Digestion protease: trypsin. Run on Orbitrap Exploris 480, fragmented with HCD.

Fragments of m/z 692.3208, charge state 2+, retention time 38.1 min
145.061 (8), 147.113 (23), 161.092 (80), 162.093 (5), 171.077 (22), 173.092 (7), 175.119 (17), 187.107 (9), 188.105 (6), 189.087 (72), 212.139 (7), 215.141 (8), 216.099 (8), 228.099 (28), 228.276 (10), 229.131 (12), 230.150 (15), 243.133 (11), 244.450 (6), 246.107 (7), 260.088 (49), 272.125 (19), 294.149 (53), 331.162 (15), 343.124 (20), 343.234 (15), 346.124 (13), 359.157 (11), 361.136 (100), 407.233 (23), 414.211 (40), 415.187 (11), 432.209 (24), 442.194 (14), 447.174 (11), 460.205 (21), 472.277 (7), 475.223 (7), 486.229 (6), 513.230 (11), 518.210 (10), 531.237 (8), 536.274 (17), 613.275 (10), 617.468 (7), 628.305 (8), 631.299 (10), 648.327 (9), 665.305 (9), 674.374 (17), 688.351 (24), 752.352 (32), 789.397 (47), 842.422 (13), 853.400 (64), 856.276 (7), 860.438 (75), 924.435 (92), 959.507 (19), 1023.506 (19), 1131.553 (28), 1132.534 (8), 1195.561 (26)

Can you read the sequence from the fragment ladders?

The precursor ion at m/z 692.3208 carries charge 2+, so its neutral mass is 1382.627 Da.

y ions read from the C-terminal end; the starting point is water plus a proton (19.018):
y1 147.113: +128.095 = K
y2 294.149: +147.036 = M(+15.99)
y3 407.233: +113.084 = L/I
y4 536.274: +129.041 = E
y6 752.352: +216.078 = perhaps D + T, or E + S (order unknown)
y7 853.400: +101.048 = T
y8 924.435: +71.035 = A
y9 1023.506: +99.071 = V
y11 1195.561: +172.055 = perhaps D + G (order unknown)
MH+ - last y ion: 188.07 = perhaps G + M, or S + T (order unknown)

b ions: N-terminus first, starting mass one proton (1.007):
b2 189.087: +188.080 = perhaps G + M, or S + T (order unknown)
b3 246.107: +57.020 = G
b4 361.136: +115.029 = D
b5 460.205: +99.069 = V
b6 531.237: +71.032 = A

The steps fix (188.080 Da)GDVAT(216.078 Da)ELM[+15.9949]K, where a mass stands for residues that they leave open. Each L may be isoleucine.

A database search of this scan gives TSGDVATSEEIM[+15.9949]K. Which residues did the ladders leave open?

Gap 188.080 -> TS (188.080)
Gap 216.078 -> SE (216.075)
The whole peptide comes to 1382.624 Da, against 1382.627 measured.

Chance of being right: 0.99
Fragment matches:
y1: 147.11
y2: 294.15
y3: 407.23
y4: 536.27
y6: 752.35
y7: 853.40
y8: 924.44
y9: 1023.51
y11: 1195.56
b2: 189.09
b3: 246.11
b4: 361.14
b5: 460.21
b6: 531.24
y2-CH4SO: 230.15
y3-CH4SO: 343.23
y4-CH4SO: 472.28
y6-CH4SO: 688.35
y7-CH4SO: 789.40
y8-CH4SO: 860.44
y9-CH4SO: 959.51
y11-CH4SO: 1131.55
b2-H2O: 171.08
b3-H2O: 228.10
b4-H2O: 343.12
b5-H2O: 442.19
b6-H2O: 513.23
a2: 161.09
a5: 432.21
int SG: 145.06
int AT: 173.09
int EI-CO: 215.14
int EI: 243.13
int SGD: 260.09
int GDV: 272.13
int SEE: 346.12
int SGDV: 359.16
int TSEE: 447.17
a2 M+1: 162.09